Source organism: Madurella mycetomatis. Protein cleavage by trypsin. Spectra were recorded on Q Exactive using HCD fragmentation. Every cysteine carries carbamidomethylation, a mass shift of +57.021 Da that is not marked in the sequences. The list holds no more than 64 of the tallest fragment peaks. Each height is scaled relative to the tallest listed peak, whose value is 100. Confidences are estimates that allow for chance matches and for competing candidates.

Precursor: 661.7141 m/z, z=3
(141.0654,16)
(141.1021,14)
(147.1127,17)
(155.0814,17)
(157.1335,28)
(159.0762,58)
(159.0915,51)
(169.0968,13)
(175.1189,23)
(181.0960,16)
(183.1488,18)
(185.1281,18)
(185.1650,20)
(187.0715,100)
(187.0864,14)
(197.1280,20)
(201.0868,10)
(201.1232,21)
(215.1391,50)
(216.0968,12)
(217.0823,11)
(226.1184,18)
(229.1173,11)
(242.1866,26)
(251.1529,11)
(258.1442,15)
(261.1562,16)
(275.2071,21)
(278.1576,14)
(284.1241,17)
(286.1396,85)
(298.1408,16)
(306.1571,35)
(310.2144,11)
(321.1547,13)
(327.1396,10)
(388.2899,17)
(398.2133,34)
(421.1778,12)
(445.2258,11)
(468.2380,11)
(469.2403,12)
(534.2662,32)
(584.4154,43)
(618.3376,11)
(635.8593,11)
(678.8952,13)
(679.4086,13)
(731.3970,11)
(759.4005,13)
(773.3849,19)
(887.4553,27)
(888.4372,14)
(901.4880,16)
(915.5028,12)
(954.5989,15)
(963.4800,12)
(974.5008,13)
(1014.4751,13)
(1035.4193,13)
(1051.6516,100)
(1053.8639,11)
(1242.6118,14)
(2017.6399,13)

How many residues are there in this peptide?
19 residues.

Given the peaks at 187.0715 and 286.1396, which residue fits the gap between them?
The peaks are 99.0681 apart, matching valine (V) with residue mass 99.0684.

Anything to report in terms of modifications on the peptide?
The answer is no.

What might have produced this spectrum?
DAVIIDPAHPAEVAPVLKK, probability 99%

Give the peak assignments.
1051.6516 -> y10 | 187.0715 -> b2 | 286.1396 -> b3 | 159.0762 -> a2 | 584.4154 -> y5 | 306.1571 -> PAH internal | 275.2071 -> y2 | 284.1241 -> DPA internal | 147.1127 -> y1 | 388.2899 -> y3 | 298.1408 -> PAE internal | 258.1442 -> a3 | 954.5989 -> y9 | 310.2144 -> PVL internal

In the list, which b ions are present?
b2 and b3.

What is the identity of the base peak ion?
The m/z 1051.6516 peak is y10, meaning the last 10 residues (PAEVAPVLKK), charge 1+.